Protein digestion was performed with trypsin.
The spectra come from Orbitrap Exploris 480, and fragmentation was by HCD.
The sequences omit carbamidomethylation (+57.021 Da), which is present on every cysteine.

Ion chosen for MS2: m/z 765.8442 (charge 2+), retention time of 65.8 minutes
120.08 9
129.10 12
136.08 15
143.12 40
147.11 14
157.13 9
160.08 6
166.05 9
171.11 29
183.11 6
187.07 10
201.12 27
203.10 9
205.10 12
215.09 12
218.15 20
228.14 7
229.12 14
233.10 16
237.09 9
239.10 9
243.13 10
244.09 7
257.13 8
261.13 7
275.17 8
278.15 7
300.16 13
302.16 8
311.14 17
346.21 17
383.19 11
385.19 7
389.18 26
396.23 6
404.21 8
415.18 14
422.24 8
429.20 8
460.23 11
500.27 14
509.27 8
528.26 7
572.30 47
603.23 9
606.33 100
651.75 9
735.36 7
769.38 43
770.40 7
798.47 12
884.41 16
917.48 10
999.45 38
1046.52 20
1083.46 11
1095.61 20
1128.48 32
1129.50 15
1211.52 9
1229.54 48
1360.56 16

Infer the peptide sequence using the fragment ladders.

The precursor at m/z 765.8442 with charge 2+ has a neutral mass of 1529.674 Da.

We read the y series from the C-terminus, starting from water plus a proton (19.018):
y1 147.11: +128.09 = K
y2 218.15: +71.04 = A
y3 346.21: +128.06 = Q
y4 509.27: +163.06 = Y
y5 606.33: +97.06 = P
y6 769.38: +163.05 = Y
y7 884.41: +115.03 = D
y8 999.45: +115.04 = D
y9 1128.48: +129.03 = E
y10 1229.54: +101.06 = T
y11 1360.56: +131.02 = M
Beyond the last y ion, up to the whole peptide (MH+): 170.12 = a gap that may be A + V, or G + L/I (this step gives no order)

With a proton (1.007) as the starting point, the b ladder from the N-terminus reads:
b2 171.11: +170.10 = a gap that may be A + V, or G + L/I (this step gives no order)
b3 302.16: +131.05 = M

That gives [170.10 Da]MTEDDYPYQAK; these steps do not settle the rest.

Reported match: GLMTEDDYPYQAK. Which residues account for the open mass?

GL accounts for the 170.10 gap (calc. 170.106).
Peptide mass: 1529.671 Da (calculated).

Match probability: 0.99
Labelled peaks: y5 606.33, y10 1229.54, y6 769.38, a2 143.12, y8 999.45, y9 1128.48, b2 171.11, y2-NH3 201.12, internal PYQ 389.18, y2 218.15, y3 346.21, internal MT 233.10, y7 884.41, y11 1360.56, immonium Y 136.08, y1 147.11, internal MT-CO 205.10, y1-H2O 129.10, internal MT-H2O 215.09, y10-H2O 1211.52, y4 509.27, b3 302.16, internal YP 261.13, y6++ 385.19